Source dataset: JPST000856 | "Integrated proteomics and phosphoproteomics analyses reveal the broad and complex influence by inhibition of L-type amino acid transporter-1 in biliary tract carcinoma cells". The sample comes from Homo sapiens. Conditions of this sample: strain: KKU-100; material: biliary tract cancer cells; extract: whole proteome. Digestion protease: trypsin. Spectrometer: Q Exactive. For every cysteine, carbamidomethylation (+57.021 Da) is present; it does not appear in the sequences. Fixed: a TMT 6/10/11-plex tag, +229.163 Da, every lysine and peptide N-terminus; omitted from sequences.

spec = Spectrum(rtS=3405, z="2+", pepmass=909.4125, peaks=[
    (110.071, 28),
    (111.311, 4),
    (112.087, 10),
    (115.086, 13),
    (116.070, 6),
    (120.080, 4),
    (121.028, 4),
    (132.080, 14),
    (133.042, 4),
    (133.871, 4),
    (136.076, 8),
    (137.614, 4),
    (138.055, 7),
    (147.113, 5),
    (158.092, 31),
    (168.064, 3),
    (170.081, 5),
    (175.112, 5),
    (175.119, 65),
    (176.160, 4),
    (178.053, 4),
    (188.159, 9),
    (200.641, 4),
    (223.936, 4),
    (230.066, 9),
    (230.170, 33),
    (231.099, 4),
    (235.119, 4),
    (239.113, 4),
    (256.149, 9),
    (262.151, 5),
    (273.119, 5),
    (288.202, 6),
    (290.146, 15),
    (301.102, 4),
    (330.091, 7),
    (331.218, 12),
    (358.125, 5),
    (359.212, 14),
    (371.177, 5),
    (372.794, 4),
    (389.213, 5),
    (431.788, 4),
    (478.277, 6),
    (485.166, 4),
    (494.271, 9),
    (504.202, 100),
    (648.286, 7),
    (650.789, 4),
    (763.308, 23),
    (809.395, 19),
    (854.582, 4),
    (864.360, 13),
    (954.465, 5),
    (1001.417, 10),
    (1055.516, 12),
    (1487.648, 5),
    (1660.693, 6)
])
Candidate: ECEDTHLGEEVDR
ID confidence: 0.99
Elemental formula: C70[13C]4H117N20[15N]O30S; Theoretical neutral mass: 1816.8100 Da; Bonds covered: 9 of 12; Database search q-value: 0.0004; Taxon: Homo sapiens; Precursor neutral mass: 1816.810 Da; Residues the ladder does not order: C2-E3, L7-E9
Identified fragments: 110.071 is imm. H, 112.087 is imm. R-NH3, 133.042 is imm. C(cam), 158.092 is y1-NH3, 175.119 is y1, 230.170 is cleaved tag, 273.119 is y2-NH3, 290.146 is y2, 331.218 is a1, 359.212 is b1, 389.213 is y3, 648.286 is b3, 650.789 is b9 2+, 763.308 is b4, 864.360 is b5, 954.465 is y8, 1001.417 is b6, 1055.516 is y9